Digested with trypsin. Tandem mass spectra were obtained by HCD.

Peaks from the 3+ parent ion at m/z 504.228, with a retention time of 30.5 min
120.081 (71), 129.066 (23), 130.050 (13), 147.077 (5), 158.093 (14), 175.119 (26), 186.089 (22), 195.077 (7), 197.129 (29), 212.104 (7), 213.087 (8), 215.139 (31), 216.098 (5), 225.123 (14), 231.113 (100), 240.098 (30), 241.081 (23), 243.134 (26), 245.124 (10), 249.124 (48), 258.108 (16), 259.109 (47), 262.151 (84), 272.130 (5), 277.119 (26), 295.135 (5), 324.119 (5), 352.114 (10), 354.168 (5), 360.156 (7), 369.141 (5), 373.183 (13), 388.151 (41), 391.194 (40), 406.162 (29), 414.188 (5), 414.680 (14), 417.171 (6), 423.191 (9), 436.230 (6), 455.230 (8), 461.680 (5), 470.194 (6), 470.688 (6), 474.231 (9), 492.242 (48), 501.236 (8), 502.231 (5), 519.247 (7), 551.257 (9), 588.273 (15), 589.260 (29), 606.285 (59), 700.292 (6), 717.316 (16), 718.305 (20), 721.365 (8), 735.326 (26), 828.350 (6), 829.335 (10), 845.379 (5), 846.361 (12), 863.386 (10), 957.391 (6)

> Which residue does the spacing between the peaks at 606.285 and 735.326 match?
The distance between the peaks is 129.041, which fits the residue mass of glutamate (E), 129.043.

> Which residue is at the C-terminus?
Arginine (R).

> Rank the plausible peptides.
1. EFELEQENTESR - 99%

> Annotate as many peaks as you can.
262.151 (y2), 120.081 (immonium F), 606.285 (y5), 492.242 (y4), 249.124 (a2), 259.109 (b2-H2O), 388.151 (b3-H2O), 391.194 (y3), 215.139 (internal EL-CO), 240.098 (internal EQ-H2O), 406.162 (b3), 589.260 (y5-NH3), 175.119 (y1), 735.326 (y6), 243.134 (internal EL), 277.119 (b2), 718.305 (y6-NH3), 717.316 (y6-H2O), 258.108 (internal EQ), 588.273 (y5-H2O), 158.093 (y1-NH3), 225.123 (internal EL-H2O), 373.183 (y3-H2O), 846.361 (y7-NH3), 245.124 (y2-NH3), 863.386 (y7), 423.191 (y7-H2O++), 474.231 (y4-H2O), 501.236 (b4-H2O), 519.247 (b4), 216.098 (internal NT), 845.379 (y7-H2O), 295.135 (y5-NH3++)